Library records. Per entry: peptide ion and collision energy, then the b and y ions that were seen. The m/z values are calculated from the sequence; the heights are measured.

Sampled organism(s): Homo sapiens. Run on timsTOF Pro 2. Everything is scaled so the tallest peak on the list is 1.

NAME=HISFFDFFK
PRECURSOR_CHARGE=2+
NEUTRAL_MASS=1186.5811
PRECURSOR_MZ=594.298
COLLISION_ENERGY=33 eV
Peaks
1050.53 = 0.20 <y8>
937.45 = 0.68 <y7>
894.41 = 0.56 <b7>
850.41 = 0.20 <y6>
747.35 = 1.00 <b6>
703.34 = 0.48 <y5>
556.28 = 0.52 <y4>
441.25 = 0.26 <y3>
338.18 = 0.80 <b3>
294.18 = 0.92 <y2>
251.15 = 0.20 <b2>
//

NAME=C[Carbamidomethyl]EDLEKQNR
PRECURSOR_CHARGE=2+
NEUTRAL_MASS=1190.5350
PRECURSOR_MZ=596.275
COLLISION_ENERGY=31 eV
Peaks
1031.51 = 0.16 <y8>
1017.43 = 0.16 <b8>
903.39 = 0.20 <b7>
902.47 = 0.36 <y7>
787.44 = 0.21 <y6>
775.33 = 0.74 <b6>
674.36 = 0.39 <y5>
647.23 = 0.18 <b5>
545.32 = 0.64 <y4>
417.22 = 1.00 <y3>
405.11 = 0.75 <b3>
290.08 = 0.38 <b2>
//

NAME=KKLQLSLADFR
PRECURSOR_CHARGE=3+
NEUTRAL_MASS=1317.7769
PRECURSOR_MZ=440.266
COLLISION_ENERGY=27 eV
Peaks
949.51 = 0.16 <y8>
821.45 = 0.34 <y7>
708.37 = 0.36 <y6>
698.46 = 0.08 <b6>
621.34 = 0.17 <y5>
611.42 = 0.43 <b5>
508.25 = 0.51 <y4>
498.34 = 0.09 <b4>
437.21 = 0.36 <y3>
370.28 = 0.09 <b3>
322.19 = 1.00 <y2>
311.17 = 0.08 <y5++>
//

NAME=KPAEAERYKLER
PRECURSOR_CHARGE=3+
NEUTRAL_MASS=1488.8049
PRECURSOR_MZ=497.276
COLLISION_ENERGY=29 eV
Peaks
945.48 = 0.15 <b8>
708.40 = 0.27 <y5>
681.36 = 1.00 <y11++>
658.35 = 0.12 <b11++>
632.84 = 0.79 <y10++>
597.32 = 0.29 <y9++>
593.83 = 0.15 <b10++>
545.34 = 0.20 <y4>
537.29 = 0.29 <b9++>
532.80 = 0.88 <y8++>
497.28 = 0.18 <y7++>
497.27 = 0.32 <b5>
473.24 = 0.15 <b8++>
432.76 = 0.18 <y6++>
417.25 = 0.14 <y3>
//

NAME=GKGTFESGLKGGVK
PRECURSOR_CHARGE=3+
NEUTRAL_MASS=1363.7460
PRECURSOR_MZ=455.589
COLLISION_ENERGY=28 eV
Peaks
1021.57 = 0.28 <y10>
877.44 = 0.47 <b9>
874.50 = 0.33 <y9>
764.36 = 0.13 <b8>
745.46 = 0.53 <y8>
658.42 = 0.15 <y7>
531.78 = 0.58 <b11++>
511.29 = 1.00 <y10++>
503.27 = 0.13 <b10++>
491.26 = 0.38 <b5>
488.32 = 0.68 <y5>
437.75 = 0.51 <y9++>
373.23 = 0.56 <y8++>
360.22 = 0.72 <y4>
329.72 = 0.87 <y7++>
243.15 = 0.36 <b3>
//

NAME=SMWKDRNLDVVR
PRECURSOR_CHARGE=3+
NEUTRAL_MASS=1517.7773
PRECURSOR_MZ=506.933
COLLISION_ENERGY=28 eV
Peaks
716.38 = 0.47 <y11++>
715.41 = 0.48 <y6>
650.86 = 0.67 <y10++>
601.37 = 0.24 <y5>
573.77 = 0.55 <b9++>
557.82 = 1.00 <y9++>
493.77 = 0.85 <y8++>
488.28 = 0.40 <y4>
459.72 = 0.22 <b7++>
436.26 = 0.99 <y7++>
373.26 = 0.34 <y3>
//

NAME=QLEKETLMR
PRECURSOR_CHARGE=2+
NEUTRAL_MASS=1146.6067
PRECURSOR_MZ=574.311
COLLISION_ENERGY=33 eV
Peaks
1019.56 = 0.18 <y8>
906.47 = 0.60 <y7>
777.43 = 0.61 <y6>
649.33 = 0.69 <y5>
520.29 = 1.00 <y4>
419.24 = 0.58 <y3>
242.15 = 0.57 <b2>
//

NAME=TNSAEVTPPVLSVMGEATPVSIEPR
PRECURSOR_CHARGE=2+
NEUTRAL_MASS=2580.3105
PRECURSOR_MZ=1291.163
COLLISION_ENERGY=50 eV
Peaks
1683.83 = 0.33 <b17>
1612.79 = 0.14 <b16>
1585.83 = 0.14 <y15>
1472.74 = 0.49 <y14>
1295.68 = 0.16 <b13>
1196.62 = 0.52 <b12>
1155.60 = 0.16 <y11>
1109.58 = 0.96 <b11>
996.50 = 0.19 <b10>
969.54 = 0.14 <y9>
898.50 = 0.65 <y8>
800.38 = 0.16 <b8>
797.45 = 0.35 <y7>
703.33 = 1.00 <b7>
602.28 = 0.55 <b6>
601.33 = 0.42 <y5>
514.30 = 0.30 <y4>
503.21 = 0.59 <b5>
401.21 = 0.30 <y3>
374.17 = 0.16 <b4>
303.13 = 0.16 <b3>
//

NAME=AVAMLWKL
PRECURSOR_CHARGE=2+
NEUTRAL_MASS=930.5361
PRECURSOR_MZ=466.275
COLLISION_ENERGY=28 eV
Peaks
761.44 = 0.43 <y6>
690.40 = 0.16 <y5>
559.36 = 0.76 <y4>
446.28 = 0.27 <y3>
373.19 = 0.38 <b4>
260.20 = 1.00 <y2>
242.15 = 0.71 <b3>
//

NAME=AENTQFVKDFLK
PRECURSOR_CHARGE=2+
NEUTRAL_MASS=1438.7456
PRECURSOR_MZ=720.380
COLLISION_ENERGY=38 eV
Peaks
1293.65 = 0.22 <b11>
1239.67 = 0.10 <y10>
1180.56 = 0.23 <b10>
1125.63 = 0.09 <y9>
1033.49 = 0.12 <b9>
1024.58 = 0.23 <y8>
896.52 = 0.20 <y7>
790.37 = 0.29 <b7>
749.46 = 0.10 <y6>
691.30 = 0.30 <b6>
650.39 = 0.12 <y5>
544.24 = 0.36 <b5>
522.29 = 0.34 <y4>
416.18 = 0.42 <b4>
407.27 = 0.09 <y3>
315.13 = 1.00 <b3>
260.20 = 0.29 <y2>
//

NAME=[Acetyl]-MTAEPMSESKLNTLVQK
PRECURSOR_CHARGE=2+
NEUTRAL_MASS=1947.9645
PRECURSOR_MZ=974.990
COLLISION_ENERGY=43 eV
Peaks
1474.79 = 0.18 <y13>
1246.70 = 0.21 <y11>
1159.67 = 0.38 <y10>
1030.63 = 0.68 <y9>
1006.39 = 0.46 <b9>
815.50 = 0.36 <y7>
702.41 = 0.20 <y6>
487.32 = 1.00 <y4>
475.19 = 0.82 <b4>
374.24 = 0.18 <y3>
346.14 = 0.45 <b3>
275.11 = 0.70 <b2>
//

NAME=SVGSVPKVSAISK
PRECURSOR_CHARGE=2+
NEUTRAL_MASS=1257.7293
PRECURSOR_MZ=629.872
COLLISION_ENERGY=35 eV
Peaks
1072.64 = 0.37 <y11>
1025.60 = 0.57 <b11>
1015.61 = 0.39 <y10>
829.51 = 0.78 <y8>
604.37 = 0.16 <y6>
430.23 = 1.00 <b5>
331.16 = 0.76 <b4>
244.13 = 0.66 <b3>
//

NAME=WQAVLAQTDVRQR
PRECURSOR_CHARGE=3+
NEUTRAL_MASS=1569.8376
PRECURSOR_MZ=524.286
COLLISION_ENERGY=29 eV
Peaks
1086.60 = 0.09 <y9>
973.52 = 0.04 <y8>
902.48 = 0.05 <y7>
774.42 = 0.05 <y6>
692.89 = 0.19 <y12++>
673.37 = 0.04 <y5>
628.86 = 1.00 <y11++>
593.34 = 0.33 <y10++>
558.35 = 0.23 <y4>
543.80 = 0.44 <y9++>
487.26 = 0.23 <y8++>
451.74 = 0.21 <y7++>
386.18 = 0.11 <b3>
315.15 = 0.11 <b2>
303.18 = 0.20 <y2>
279.68 = 0.11 <y4++>
//